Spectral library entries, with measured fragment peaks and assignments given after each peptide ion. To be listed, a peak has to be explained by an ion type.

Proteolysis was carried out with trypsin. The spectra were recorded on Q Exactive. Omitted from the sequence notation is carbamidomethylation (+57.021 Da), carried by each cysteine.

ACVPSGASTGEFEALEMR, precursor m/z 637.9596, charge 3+
(102.056 18) [imm(E)]
(120.081 100) [imm(F)]
(175.119 13) [y1]
(187.071 12) [int. GE]
(204.080 12) [a2]
(232.076 80) [b2]
(242.114 11) [int. PSG]
(249.124 30) [int. EF-CO]
(277.120 18) [int. EF]
(289.130 12) [y2-NH3]
(306.160 55) [y2]
(313.151 18) [int. PSGA]
(435.201 13) [y3]
(548.291 12) [y4]
(619.325 50) [y5]
(748.367 21) [y6]
(895.434 13) [y7]
(1081.497 28) [y9]
Match probability: 99%

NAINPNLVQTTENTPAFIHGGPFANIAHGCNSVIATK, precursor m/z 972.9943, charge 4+
(101.071 9) [imm(Q)]
(110.072 35) [imm(H)]
(129.102 17) [y1-H2O]
(130.086 11) [y1-NH3]
(147.113 15) [y1]
(158.093 65) [a2]
(169.097 12) [int. PA]
(186.088 90) [b2]
(200.139 12) [int. IN-CO]
(212.103 100) [int. NP]
(228.134 33) [int. IN]
(248.160 24) [y2]
(271.175 5) [a3]
(281.162 7) [b3-H2O]
(282.143 5) [b3-NH3]
(299.172 77) [b3]
(316.165 7) [int. PAF]
(319.198 23) [y3]
(325.187 81) [int. INP]
(326.146 7) [int. NPN]
(413.213 7) [b4]
(424.255 18) [int. PNLV]
(432.282 14) [y4]
(439.229 17) [int. INPN]
(543.770 6) [y10 2+]
(552.309 6) [int. PNLVQ]
(865.432 6) [y25 3+]
(949.477 34) [y9]
(975.978 17) [y19 2+]
(1086.529 30) [y10]
(1157.562 26) [y11]
(1190.090 20) [y23 2+]
(1240.623 6) [y24 2+]
(1297.636 7) [y25 2+]
(1412.671 8) [y27 2+]
(1455.710 6) [y14]
(1463.198 7) [y28 2+]
(1813.877 17) [y18]
(2379.193 76) [y23]
(2594.245 25) [y25]
Match probability: 99%